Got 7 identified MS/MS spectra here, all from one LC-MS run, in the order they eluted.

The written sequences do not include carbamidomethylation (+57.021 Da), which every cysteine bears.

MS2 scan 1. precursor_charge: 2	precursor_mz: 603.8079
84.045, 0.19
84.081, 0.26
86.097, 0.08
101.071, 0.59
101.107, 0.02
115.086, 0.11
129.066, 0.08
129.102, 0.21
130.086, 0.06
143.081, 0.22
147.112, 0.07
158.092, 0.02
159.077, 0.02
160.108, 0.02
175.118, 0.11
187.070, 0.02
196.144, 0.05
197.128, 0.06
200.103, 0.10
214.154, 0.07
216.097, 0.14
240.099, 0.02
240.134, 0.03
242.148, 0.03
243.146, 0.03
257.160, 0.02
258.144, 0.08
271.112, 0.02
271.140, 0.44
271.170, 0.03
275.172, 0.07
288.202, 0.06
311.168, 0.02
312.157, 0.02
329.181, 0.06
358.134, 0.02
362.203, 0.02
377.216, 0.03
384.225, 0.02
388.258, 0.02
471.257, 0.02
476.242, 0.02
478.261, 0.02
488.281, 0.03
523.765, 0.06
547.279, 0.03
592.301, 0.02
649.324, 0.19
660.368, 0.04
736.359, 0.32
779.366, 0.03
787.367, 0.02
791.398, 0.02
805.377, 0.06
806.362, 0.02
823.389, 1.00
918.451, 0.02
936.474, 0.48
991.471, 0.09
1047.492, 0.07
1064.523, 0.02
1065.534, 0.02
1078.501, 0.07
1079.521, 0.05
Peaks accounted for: 175.118 -> y1 +R; 377.216 -> y3 +TT; 478.261 -> y4 +T; 592.301 -> y5 +N; 649.324 -> y6 +G; 736.359 -> y7 +S; 823.389 -> y8 +S; 936.474 -> y9 +I; 1064.523 -> y10 +Q; 143.081 -> b2 +AA; 271.140 -> b3 +Q; 384.225 -> b4 +I; 471.257 -> b5 +S; 158.092 -> y1-NH3; 805.377 -> y8-H2O; 806.362 -> y8-NH3; 918.451 -> y9-H2O; 1047.492 -> y10-NH3; 523.765 -> y10-H2O^2; 115.086 -> a2; 243.146 -> a3; 200.103 -> int(AQ); 214.154 -> int(QI-CO); 216.097 -> int(NT); 242.148 -> int(QI); 311.168 -> int(QIS-H2O); 329.181 -> int(QIS); 84.045 -> imm Q-NH3; 86.097 -> imm L/I; 101.071 -> imm Q; 1065.534 -> y10 M+1
Call: AAQISSGNTTTR - high, 99%
PTMs: none; Precursor error: +1.0 ppm; Cleavages seen: 9 of 11

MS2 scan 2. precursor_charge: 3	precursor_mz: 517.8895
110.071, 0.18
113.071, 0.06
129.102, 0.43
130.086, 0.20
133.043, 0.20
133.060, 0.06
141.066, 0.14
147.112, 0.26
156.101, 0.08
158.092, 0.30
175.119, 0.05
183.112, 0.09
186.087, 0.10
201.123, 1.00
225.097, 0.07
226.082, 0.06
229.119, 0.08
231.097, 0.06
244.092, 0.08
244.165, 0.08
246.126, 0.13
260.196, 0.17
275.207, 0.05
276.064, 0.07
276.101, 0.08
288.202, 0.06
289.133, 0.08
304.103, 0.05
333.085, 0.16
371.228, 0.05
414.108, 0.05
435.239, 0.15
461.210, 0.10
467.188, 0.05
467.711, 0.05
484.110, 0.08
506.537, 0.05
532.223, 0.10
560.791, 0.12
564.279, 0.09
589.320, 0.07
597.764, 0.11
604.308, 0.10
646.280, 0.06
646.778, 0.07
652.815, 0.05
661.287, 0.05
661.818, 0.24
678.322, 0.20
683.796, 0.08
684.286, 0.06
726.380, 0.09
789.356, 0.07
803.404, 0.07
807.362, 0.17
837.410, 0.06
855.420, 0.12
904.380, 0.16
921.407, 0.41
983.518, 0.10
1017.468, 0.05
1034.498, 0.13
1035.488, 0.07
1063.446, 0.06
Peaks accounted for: 147.112 -> y1 +K; 275.207 -> y2 +K; 435.239 -> y3 +C; 564.279 -> y4 +E; 678.322 -> y5 +N; 807.362 -> y6 +E; 921.407 -> y7 +N; 461.210 -> y7^2; 1034.498 -> y8 +L; 597.764 -> y9^2 +C; 186.087 -> b2 +NA; 129.102 -> y1-H2O; 130.086 -> y1-NH3; 789.356 -> y6-H2O; 904.380 -> y7-NH3; 1017.468 -> y8-NH3; 225.097 -> b3-H2O; 226.082 -> b3-NH3; 158.092 -> a2; 244.092 -> int(AGD); 333.085 -> int(GDC); 133.043 -> imm C(cam)
Call: NAGDCLNENECKK - high, 99%
PTMs: only the fixed ones; Precursor error: +0.9 ppm; Cleavages seen: 10 of 12; Protein's organism: Mytilus edulis

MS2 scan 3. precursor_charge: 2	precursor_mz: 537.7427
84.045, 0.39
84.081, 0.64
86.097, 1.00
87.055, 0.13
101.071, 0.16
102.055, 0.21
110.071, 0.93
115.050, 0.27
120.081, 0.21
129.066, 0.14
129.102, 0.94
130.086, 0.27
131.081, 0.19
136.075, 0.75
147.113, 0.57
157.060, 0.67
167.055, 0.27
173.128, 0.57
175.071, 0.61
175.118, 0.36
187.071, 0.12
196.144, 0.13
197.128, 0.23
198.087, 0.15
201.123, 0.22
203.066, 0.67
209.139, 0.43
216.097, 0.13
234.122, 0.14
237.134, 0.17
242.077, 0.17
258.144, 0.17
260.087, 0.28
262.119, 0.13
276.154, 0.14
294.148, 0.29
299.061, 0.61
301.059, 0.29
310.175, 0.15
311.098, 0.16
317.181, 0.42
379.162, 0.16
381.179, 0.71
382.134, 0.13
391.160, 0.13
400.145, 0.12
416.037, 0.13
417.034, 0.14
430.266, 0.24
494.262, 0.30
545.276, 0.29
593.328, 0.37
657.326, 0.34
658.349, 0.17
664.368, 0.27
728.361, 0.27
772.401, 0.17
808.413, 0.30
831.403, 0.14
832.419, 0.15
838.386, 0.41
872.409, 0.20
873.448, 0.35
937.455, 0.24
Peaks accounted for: 147.113 -> y1 +K; 294.148 -> y2 +M[+15.9949]; 381.179 -> y3 +S; 494.262 -> y4 +I; 657.326 -> y5 +Y; 728.361 -> y6 +A; 872.409 -> y8 +GS; 203.066 -> b2 +SD; 260.087 -> b3 +G; 129.102 -> y1-H2O; 130.086 -> y1-NH3; 317.181 -> y3-CH4SO; 430.266 -> y4-CH4SO; 593.328 -> y5-CH4SO; 664.368 -> y6-CH4SO; 808.413 -> y8-CH4SO; 242.077 -> b3-H2O; 400.145 -> b5-H2O; 175.071 -> a2; 198.087 -> int(GSA-H2O); 216.097 -> int(GSA); 379.162 -> int(GSAY); 84.081 -> imm K-NH3; 86.097 -> imm L/I; 136.075 -> imm Y
Call: SDGSAYISM[+15.9949]K - high, 99%
PTMs: oxidation on M9; Precursor error: +0.9 ppm; Cleavages seen: 8 of 9; Protein's organism: Mytilus edulis

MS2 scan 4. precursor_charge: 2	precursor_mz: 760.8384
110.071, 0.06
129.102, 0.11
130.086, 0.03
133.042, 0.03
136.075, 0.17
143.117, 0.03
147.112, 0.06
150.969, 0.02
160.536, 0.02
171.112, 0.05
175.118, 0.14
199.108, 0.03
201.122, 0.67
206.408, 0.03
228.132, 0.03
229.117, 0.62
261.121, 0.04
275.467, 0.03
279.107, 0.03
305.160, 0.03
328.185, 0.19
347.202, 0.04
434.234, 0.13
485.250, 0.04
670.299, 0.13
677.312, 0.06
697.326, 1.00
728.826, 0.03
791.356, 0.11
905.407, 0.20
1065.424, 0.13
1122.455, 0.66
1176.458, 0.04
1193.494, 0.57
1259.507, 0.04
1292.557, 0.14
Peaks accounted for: 175.118 -> y1 +R; 347.202 -> y3 +TA; 434.234 -> y4 +S; 677.312 -> y6 +NE; 791.356 -> y7 +N; 905.407 -> y8 +N; 1065.424 -> y9 +C; 1122.455 -> y10 +G; 1193.494 -> y11 +A; 1292.557 -> y12 +V; 229.117 -> b2 +DI; 328.185 -> b3 +V; 1176.458 -> y11-NH3; 201.122 -> a2; 143.117 -> int(VA-CO); 171.112 -> int(VA); 228.132 -> int(VAG); 133.042 -> imm C(cam)
Call: DIVAGCNNNESTAR - high, 99%
PTMs: only the fixed ones; Precursor error: -4.1 ppm; Cleavages seen: 10 of 13

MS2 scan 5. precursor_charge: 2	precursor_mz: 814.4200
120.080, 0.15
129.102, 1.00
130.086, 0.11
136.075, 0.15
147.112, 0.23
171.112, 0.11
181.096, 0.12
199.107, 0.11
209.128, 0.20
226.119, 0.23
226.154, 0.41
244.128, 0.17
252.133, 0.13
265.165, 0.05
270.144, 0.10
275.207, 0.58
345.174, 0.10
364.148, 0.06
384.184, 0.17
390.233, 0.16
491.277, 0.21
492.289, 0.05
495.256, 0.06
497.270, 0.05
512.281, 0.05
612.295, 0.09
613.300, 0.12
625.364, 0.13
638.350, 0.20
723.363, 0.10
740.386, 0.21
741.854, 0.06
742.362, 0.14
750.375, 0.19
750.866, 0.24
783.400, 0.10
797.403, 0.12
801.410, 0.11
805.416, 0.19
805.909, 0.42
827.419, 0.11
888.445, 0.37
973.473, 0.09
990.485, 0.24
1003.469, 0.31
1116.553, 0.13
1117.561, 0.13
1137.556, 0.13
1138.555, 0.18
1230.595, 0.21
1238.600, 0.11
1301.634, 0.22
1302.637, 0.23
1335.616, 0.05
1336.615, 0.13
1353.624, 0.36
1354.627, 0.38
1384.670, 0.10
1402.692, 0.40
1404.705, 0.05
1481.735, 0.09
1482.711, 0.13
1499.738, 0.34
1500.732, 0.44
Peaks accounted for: 147.112 -> y1 +K; 275.207 -> y2 +K; 390.233 -> y3 +D; 491.277 -> y4 +T; 638.350 -> y5 +F; 801.410 -> y6 +Y; 888.445 -> y7 +S; 1003.469 -> y8 +D; 1116.553 -> y9 +L; 1230.595 -> y10 +N; 1301.634 -> y11 +A; 1402.692 -> y12 +T; 1499.738 -> y13 +P; 750.375 -> y13^2; 226.154 -> b2 +KP; 512.281 -> b5 +TAN; 625.364 -> b6 +L; 740.386 -> b7 +D; 827.419 -> b8 +S; 990.485 -> b9 +Y; 1137.556 -> b10 +F; 1238.600 -> b11 +T; 1353.624 -> b12 +D; 1481.735 -> b13 +K; 129.102 -> y1-H2O; 130.086 -> y1-NH3; 783.400 -> y6-H2O; 1384.670 -> y12-H2O; 1482.711 -> y13-NH3; 741.854 -> y13-NH3^2; 209.128 -> b2-NH3; 495.256 -> b5-NH3; 723.363 -> b7-NH3; 1335.616 -> b12-H2O; 805.416 -> precursor-H2O^2; 805.909 -> precursor-NH3^2; 171.112 -> int(PT-CO); 181.096 -> int(PT-H2O); 199.107 -> int(PT); 244.128 -> int(DK); 252.133 -> int(PTA-H2O); 270.144 -> int(PTA); 345.174 -> int(TDK); 364.148 -> int(FTD); 384.184 -> int(PTAN); 497.270 -> int(PTANL); 612.295 -> int(PTANLD); 120.080 -> imm F; 136.075 -> imm Y; 1117.561 -> y9 M+1; 1138.555 -> b10 M+1; 1302.637 -> y11 M+1; 1354.627 -> b12 M+1; 1500.732 -> y13 M+1
Call: KPTANLDSYFTDKK - high, 99%
PTMs: none; Precursor error: +0.1 ppm; Cleavages seen: 13 of 13

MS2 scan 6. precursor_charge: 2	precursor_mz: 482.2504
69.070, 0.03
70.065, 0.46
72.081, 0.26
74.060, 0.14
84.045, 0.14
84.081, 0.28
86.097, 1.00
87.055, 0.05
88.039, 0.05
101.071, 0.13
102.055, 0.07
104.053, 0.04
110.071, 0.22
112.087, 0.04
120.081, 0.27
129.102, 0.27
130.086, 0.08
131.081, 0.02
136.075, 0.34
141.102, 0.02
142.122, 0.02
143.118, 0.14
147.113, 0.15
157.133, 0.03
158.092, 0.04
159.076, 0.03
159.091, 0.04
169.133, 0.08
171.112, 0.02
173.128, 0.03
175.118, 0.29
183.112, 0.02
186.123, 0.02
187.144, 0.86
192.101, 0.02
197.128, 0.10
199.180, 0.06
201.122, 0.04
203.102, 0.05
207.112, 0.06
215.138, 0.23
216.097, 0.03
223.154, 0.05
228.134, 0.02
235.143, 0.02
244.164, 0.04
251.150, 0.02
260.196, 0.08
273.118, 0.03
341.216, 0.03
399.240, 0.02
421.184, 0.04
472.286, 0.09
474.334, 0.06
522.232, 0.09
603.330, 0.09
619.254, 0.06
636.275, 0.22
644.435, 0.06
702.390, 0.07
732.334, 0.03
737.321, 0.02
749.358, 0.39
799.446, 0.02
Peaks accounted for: 147.113 -> y1 +K; 421.184 -> y3 +NC; 522.232 -> y4 +T; 636.275 -> y5 +N; 749.358 -> y6 +I; 215.138 -> b2 +TI; 129.102 -> y1-H2O; 130.086 -> y1-NH3; 619.254 -> y5-NH3; 732.334 -> y6-NH3; 197.128 -> b2-H2O; 74.060 -> a1; 187.144 -> a2; 216.097 -> int(NT); 228.134 -> int(IN); 341.216 -> int(IIN); 84.081 -> imm K-NH3; 86.097 -> imm L/I; 87.055 -> imm N
Call: TIINTNCK - high, 99%
PTMs: only the fixed ones; Precursor error: +0.8 ppm; Cleavages seen: 5 of 7

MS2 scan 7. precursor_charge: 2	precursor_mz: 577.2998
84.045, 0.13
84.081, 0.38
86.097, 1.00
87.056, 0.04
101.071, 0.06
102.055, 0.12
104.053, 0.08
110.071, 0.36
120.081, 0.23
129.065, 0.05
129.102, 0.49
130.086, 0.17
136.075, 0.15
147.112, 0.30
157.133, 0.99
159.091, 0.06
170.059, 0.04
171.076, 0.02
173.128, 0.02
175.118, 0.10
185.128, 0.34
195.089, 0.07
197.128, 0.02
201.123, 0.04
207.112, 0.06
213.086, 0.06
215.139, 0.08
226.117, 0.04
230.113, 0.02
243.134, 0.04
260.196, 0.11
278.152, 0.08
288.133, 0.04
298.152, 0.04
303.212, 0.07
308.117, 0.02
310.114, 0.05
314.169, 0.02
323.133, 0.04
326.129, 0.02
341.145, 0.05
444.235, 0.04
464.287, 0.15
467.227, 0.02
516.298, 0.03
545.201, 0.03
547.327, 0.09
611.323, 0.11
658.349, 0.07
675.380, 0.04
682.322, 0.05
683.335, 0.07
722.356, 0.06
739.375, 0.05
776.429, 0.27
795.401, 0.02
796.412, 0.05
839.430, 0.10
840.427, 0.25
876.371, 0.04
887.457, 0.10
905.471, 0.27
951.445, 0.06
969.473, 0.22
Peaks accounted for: 147.112 -> y1 +K; 260.196 -> y2 +L; 464.287 -> y4 +GF; 611.323 -> y5 +M[+15.9949]; 739.375 -> y6 +Q; 840.427 -> y7 +T; 969.473 -> y8 +E; 185.128 -> b2 +AL; 314.169 -> b3 +E; 129.102 -> y1-H2O; 130.086 -> y1-NH3; 675.380 -> y6-CH4SO; 722.356 -> y6-NH3; 776.429 -> y7-CH4SO; 905.471 -> y8-CH4SO; 951.445 -> y8-H2O; 683.335 -> b7-CH4SO; 157.133 -> a2; 215.139 -> int(LE-CO); 230.113 -> int(TQ); 243.134 -> int(LE); 84.045 -> imm E-H2O; 84.081 -> imm K-NH3; 86.097 -> imm L/I; 101.071 -> imm Q; 102.055 -> imm E; 104.053 -> imm M; 120.081 -> imm F
Call: ALETQM[+15.9949]GFLK - high, 99%
PTMs: oxidation on M6; Precursor error: +0.1 ppm; Cleavages seen: 7 of 9

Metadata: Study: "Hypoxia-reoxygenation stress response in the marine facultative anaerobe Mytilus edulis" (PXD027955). This sample is of Mytilus edulis origin. Conditions of this sample: material: digestive gland mitochondria; extract: phosphoprotein enrichment; treatment: hypoxia-reoxygenation (10 min anoxia, 15 min reoxygenation). Peptides were generated by digestion with trypsin. Spectra were acquired on Q Exactive.